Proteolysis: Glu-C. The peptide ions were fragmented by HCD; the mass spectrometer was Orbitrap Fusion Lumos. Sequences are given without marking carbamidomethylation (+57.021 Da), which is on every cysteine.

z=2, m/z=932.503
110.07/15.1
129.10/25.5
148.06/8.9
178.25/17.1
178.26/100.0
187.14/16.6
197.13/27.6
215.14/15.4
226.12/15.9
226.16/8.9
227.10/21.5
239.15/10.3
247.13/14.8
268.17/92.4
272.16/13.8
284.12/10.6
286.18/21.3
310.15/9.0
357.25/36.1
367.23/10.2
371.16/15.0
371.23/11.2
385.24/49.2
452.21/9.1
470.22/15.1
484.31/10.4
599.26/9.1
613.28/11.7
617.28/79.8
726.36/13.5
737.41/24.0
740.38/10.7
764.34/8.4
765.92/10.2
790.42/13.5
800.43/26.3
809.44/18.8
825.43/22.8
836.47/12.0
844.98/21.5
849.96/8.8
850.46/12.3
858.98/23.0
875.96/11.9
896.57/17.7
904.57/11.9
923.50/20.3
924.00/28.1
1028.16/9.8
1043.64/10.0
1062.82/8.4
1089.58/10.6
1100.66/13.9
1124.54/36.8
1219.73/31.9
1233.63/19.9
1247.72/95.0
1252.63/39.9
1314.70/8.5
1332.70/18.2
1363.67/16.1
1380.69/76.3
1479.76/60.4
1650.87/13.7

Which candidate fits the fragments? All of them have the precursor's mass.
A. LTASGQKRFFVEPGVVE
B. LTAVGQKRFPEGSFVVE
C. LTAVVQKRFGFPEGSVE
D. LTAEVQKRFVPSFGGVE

Choice C, LTAVVQKRFGFPEGSVE. Matched b and y fragment ions: 8 for A, 11 for B, 23 for C and 8 for D.

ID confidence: almost certain, 99%
Ion assignments: 148.06 [y1]; 187.14 [a2]; 197.13 [b2-18]; 215.14 [b2]; 227.10 [int PE]; 247.13 [y2]; 268.17 [b3-18]; 272.16 [int TAV]; 284.12 [int PEG]; 286.18 [b3]; 357.25 [a4]; 367.23 [b4-18]; 371.16 [int PEGS]; 371.23 [int TAVV]; 385.24 [b4]; 470.22 [int PEGSV]; 484.31 [b5]; 599.26 [y6-18]; 617.28 [y6]; 737.41 [b13^2]; 740.38 [y13^2]; 764.34 [y7]; 765.92 [b14^2]; 800.43 [b15-18^2]; 809.44 [b15^2]; 825.43 [y15^2]; 849.96 [b16-18^2]; 850.46 [b16-17^2]; 858.98 [b16^2]; 875.96 [y16^2]; 896.57 [b8]; 923.50 [precursor-18^2]; 924.00 [precursor-18^2 iso1]; 1043.64 [b9]; 1100.66 [b10]; 1124.54 [y10]; 1219.73 [a11]; 1247.72 [b11]; 1252.63 [y11]; 1363.67 [y12-17]; 1380.69 [y12]; 1479.76 [y13]